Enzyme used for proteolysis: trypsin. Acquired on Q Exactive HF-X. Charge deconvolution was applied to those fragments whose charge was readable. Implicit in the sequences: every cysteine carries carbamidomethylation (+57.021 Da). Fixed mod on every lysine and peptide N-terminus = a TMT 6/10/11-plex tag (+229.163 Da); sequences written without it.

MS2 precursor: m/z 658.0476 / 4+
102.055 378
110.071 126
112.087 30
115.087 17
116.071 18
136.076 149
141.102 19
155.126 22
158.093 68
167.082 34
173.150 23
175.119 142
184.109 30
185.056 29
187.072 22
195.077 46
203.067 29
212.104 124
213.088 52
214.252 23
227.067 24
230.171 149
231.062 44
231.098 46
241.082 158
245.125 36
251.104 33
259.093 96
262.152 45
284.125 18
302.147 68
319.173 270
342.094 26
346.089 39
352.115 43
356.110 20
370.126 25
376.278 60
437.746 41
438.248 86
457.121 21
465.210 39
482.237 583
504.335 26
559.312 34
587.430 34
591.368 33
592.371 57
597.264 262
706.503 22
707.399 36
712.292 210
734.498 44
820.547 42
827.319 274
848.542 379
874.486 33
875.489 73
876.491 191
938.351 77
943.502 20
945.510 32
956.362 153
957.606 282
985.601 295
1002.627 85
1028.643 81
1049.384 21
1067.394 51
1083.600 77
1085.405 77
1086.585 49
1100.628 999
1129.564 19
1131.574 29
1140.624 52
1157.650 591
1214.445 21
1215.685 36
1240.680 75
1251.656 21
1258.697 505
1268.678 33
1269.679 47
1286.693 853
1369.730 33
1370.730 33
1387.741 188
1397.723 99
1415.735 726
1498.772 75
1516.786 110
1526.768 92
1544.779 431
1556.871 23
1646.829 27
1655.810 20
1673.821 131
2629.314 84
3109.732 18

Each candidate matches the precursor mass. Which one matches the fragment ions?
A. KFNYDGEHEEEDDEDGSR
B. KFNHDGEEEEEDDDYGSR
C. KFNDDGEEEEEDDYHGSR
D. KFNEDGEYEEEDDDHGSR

Choice B, KFNHDGEEEEEDDDYGSR. The b and y ions that match come to 6 for A, 20 for B, 6 for C and 6 for D.

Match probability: 99%
Annotated peaks: 175.119 -> y1; 262.152 -> y2; 319.173 -> y3; 482.237 -> y4; 597.264 -> y5; 712.292 -> y6; 827.319 -> y7; 956.362 -> y8; 1085.405 -> y9; 1214.445 -> y10; 587.430 -> b1; 734.498 -> b2; 848.542 -> b3; 985.601 -> b4; 1100.628 -> b5; 1157.650 -> b6; 1286.693 -> b7; 1415.735 -> b8; 1544.779 -> b9; 1673.821 -> b10; 158.093 -> y1-NH3; 245.125 -> y2-NH3; 302.147 -> y3-NH3; 465.210 -> y4-NH3; 938.351 -> y8-H2O; 1067.394 -> y9-H2O; 1083.600 -> b5-NH3; 1140.624 -> b6-NH3; 1268.678 -> b7-H2O; 1397.723 -> b8-H2O; 1526.768 -> b9-H2O; 1655.810 -> b10-H2O; 706.503 -> a2; 820.547 -> a3; 957.606 -> a4; 1258.697 -> a7; 1387.741 -> a8; 1516.786 -> a9; 187.072 -> internal-GE; 203.067 -> internal-DD-CO; 231.062 -> internal-DD; 231.098 -> internal-EE-CO; 241.082 -> internal-EE-H2O; 259.093 -> internal-EE; 346.089 -> internal-DDD; 102.055 -> immonium E; 110.071 -> immonium H; 112.087 -> immonium R-NH3; 136.076 -> immonium Y; 230.171 -> tag ion; 1269.679 -> b7-H2O M+1